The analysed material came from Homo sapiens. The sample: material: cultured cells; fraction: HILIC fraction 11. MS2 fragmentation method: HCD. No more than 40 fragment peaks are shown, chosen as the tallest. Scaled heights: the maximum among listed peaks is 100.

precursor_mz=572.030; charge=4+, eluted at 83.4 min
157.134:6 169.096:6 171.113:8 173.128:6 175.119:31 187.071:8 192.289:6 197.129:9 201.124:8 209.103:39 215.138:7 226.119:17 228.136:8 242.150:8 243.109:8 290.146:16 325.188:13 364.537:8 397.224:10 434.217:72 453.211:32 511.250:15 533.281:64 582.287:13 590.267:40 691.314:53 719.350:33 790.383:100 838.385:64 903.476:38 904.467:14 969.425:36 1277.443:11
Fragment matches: 175.119 y1 +R, 290.146 y2 +D, 453.211 y3 +Y, 590.267 y4 +H, 691.314 y5 +T, 838.385 y6 +F, 969.425 y7 +M, 209.103 b2 +HA, 434.217 b4 +PQ, 533.281 b5 +V, 719.350 b7 +AD, 790.383 b8 +A, 903.476 b9 +I, 169.096 int(AP), 171.113 int(VA), 187.071 int(AD), 226.119 int(PQ), 228.136 int(QV), 243.109 int(NQ), 325.188 int(PQV), 511.250 int(PQVAD), 582.287 int(PQVADA)
Candidate sequences:
1) HAPQVADAILGNQMFTHYDR with an M+1 precursor, very likely
Share of listed intensity explained: 88%
Backbone bonds with an ion: 13 of 19
Taxon: Homo sapiens
Observed mass: 2284.091 Da (M+1 peak)